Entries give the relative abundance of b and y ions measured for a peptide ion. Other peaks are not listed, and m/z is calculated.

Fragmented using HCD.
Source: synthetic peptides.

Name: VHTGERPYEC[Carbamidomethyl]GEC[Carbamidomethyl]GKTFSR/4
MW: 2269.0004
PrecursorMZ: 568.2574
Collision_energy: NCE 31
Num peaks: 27
175.12 2 y(1)
237.13 38 b(2)
262.15 2 y(2)
319.68 1 y(5)++
338.18 4 b(3)
348.20 2 y(6)++
409.22 4 y(3)
428.21 12 y(7)++
510.27 20 y(4)
521.24 3 y(9)++
535.26 2 b(9)++
601.26 5 y(10)++
615.27 1 b(10)++
638.36 3 y(5)
643.78 2 b(11)++
644.95 17 y(16)+++
665.78 2 y(11)++
678.63 100 y(17)+++
695.38 8 y(6)
699.30 3 b(18)+++
708.30 2 b(12)++
724.32 5 y(18)+++
788.32 1 b(13)++
795.84 4 y(13)++
855.41 4 y(7)
966.92 1 y(16)++
1041.48 1 y(9)

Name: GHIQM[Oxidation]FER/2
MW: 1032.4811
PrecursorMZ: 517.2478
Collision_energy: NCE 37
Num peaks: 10
175.12 13 y(1)
195.09 100 b(2)
304.16 2 y(2)
308.17 15 b(3)
436.23 2 b(4)
451.23 4 y(3)
488.74 3 y(7)++
598.27 4 y(4)
726.32 11 y(5)
839.41 12 y(6)

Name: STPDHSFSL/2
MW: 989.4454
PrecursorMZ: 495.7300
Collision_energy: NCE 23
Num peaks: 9
132.10 18 y(1)
189.09 44 b(2)
219.13 30 y(2)
401.69 100 y(7)++
452.21 3 y(8)++
590.29 2 y(5)
772.33 7 b(7)
802.37 97 y(7)
859.36 9 b(8)

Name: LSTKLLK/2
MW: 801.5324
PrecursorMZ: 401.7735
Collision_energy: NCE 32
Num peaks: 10
147.11 80 y(1)
201.12 25 b(2)
260.20 22 y(2)
345.23 18 y(6)++
373.28 31 y(3)
430.27 27 b(4)
501.38 8 y(4)
543.35 31 b(5)
602.42 31 y(5)
689.46 100 y(6)

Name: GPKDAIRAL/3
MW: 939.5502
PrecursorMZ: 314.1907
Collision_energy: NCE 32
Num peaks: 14
132.10 8 y(1)
155.08 10 b(2)
199.61 3 b(4)++
203.14 4 y(2)
283.18 6 b(3)
359.24 100 y(3)
369.72 12 b(7)++
398.20 17 b(4)
469.24 21 b(5)
472.32 26 y(4)
543.36 11 y(5)
582.32 2 b(6)
658.39 14 y(6)
786.48 3 y(7)

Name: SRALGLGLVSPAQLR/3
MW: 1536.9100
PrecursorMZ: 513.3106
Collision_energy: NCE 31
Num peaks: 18
175.12 9 y(1)
288.20 3 y(2)
292.68 54 y(5)++
328.20 3 b(7)++
336.20 22 y(6)++
384.74 7 b(8)++
416.26 8 y(3)
477.79 5 b(10)++
485.28 7 b(5)
487.30 19 y(4)
584.35 93 y(5)
598.37 7 b(6)
655.39 72 b(7)
671.38 100 y(6)
768.47 96 b(8)
770.45 31 y(7)
867.54 18 b(9)
954.57 8 b(10)

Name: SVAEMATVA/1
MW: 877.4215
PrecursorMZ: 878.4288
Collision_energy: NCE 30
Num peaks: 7
187.11 31 b(2)
189.12 10 y(2)
258.14 45 b(3)
387.19 100 b(4)
518.23 40 b(5)
589.27 20 b(6)
690.31 11 b(7)

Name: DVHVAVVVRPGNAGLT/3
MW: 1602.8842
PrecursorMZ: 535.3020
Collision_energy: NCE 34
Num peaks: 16
120.07 94 y(1)
215.10 2 b(2)
233.15 8 y(2)
352.16 100 b(3)
451.23 31 b(4)
488.29 4 b(9)++
522.27 18 b(5)
565.33 3 b(11)++
621.34 9 b(6)
622.35 22 b(12)++
657.87 5 b(13)++
686.38 30 b(14)++
720.40 4 b(7)
742.92 3 b(15)++
819.47 1 b(8)
975.57 2 b(9)

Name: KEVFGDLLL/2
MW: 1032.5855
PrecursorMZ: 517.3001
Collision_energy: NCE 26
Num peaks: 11
132.10 37 y(1)
245.19 15 y(2)
338.67 1 b(6)++
357.21 4 b(3)
395.21 3 b(7)++
451.75 1 b(8)++
504.28 4 b(4)
561.30 1 b(5)
676.33 23 b(6)
789.41 100 b(7)
902.50 57 b(8)

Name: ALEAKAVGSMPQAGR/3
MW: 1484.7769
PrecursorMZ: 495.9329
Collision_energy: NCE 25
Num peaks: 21
185.13 10 b(2)
264.65 71 y(5)++
303.18 8 y(3)
314.17 2 b(3)
330.17 5 y(6)++
414.23 4 b(9)++
431.24 9 y(4)
513.30 1 b(5)
528.29 100 y(5)
551.30 1 y(11)++
586.81 8 y(12)++
651.34 27 y(13)++
683.41 3 b(7)
707.88 1 y(14)++
740.43 3 b(8)
746.36 5 y(7)
803.38 7 y(8)
827.46 30 b(9)
902.45 3 y(9)
958.50 13 b(10)
973.49 3 y(10)